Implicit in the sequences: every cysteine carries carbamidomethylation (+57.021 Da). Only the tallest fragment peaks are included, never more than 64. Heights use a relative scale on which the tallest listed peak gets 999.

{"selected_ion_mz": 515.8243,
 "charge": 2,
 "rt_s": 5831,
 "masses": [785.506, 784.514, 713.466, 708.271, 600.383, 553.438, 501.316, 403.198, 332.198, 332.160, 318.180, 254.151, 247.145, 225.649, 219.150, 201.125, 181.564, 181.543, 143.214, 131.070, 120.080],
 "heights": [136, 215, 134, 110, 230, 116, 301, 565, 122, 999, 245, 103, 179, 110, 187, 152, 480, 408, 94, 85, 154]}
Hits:
* VFALVGLGVR [very likely]
Elemental formula: C49H83N13O11
Calculated monoisotopic mass: 1029.6335 Da
Error: +0.5 ppm
Explained intensity: 34%
Bonds covered: 4 of 9
Neutral mass: 1029.634 Da
Order taken from the database: V1-F2, G6-R10
Identified fragments: 120.080 is immonium F, 219.150 is a2, 247.145 is b2, 318.180 is b3, 332.198 is internal FAL, 501.316 is y5, 600.383 is y6, 713.466 is y7, 784.514 is y8

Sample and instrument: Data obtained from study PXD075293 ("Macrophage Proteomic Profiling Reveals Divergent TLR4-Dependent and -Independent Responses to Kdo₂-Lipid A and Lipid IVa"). The biological source of the sample is Mus musculus. Sample details: strain: immortalized bone-marrow-derived macrophages (iBMDM); material: cells; genotype: wild type; treatment: Pam3CSK4 priming then transfected Kdo2-lipid A (double stimulation); time: 6 h priming then 24 h transfection. enzyme=trypsin. Acquisition: HCD on LTQ Orbitrap Elite.